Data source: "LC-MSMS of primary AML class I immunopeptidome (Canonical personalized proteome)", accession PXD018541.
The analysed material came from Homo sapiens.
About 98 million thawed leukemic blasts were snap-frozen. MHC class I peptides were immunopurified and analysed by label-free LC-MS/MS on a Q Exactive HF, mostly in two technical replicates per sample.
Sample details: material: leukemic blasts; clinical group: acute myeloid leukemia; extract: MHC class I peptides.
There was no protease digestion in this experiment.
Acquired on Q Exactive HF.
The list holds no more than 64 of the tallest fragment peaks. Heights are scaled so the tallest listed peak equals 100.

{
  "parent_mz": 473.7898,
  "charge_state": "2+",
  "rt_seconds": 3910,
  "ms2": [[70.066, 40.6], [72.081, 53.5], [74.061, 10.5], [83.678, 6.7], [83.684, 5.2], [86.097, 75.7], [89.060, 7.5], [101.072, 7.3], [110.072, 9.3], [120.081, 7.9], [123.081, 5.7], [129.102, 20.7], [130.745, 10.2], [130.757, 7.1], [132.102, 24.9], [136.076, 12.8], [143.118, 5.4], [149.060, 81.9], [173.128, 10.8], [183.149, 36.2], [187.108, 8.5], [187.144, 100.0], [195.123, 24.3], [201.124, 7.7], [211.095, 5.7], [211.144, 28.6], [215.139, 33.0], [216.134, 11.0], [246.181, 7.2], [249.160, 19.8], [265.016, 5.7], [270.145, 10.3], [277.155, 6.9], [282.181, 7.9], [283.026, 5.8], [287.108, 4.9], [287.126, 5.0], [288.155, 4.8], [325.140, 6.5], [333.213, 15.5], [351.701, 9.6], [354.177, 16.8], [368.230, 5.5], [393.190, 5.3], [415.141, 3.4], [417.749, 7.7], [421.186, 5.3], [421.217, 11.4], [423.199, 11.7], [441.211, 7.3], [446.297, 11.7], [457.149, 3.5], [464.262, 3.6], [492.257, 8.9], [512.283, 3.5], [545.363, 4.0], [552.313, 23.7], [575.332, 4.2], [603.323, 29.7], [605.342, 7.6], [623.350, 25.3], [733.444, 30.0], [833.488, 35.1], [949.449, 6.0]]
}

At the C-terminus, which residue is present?
L/I = leucine or isoleucine.

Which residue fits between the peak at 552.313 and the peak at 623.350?
Spacing 71.037 -> alanine (A), residue mass 71.037.

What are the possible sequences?
LPIAPSHVI
Assignment confidence: 99%

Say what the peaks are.
immonium P	70.066
immonium V	72.081
immonium L/I	86.097
immonium H	110.072
y1	132.102
a2	183.149
b2	211.144
internal-PIA	282.181
y3	368.230
internal-APSH	393.190
internal-PSHV	421.217
y5	552.313
internal-PIAPSH	603.323
y6-H2O	605.342
y6	623.350
y8	833.488

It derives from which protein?
RNA-binding protein 33 (RBM33, Q96EV2), residues 711 to 719.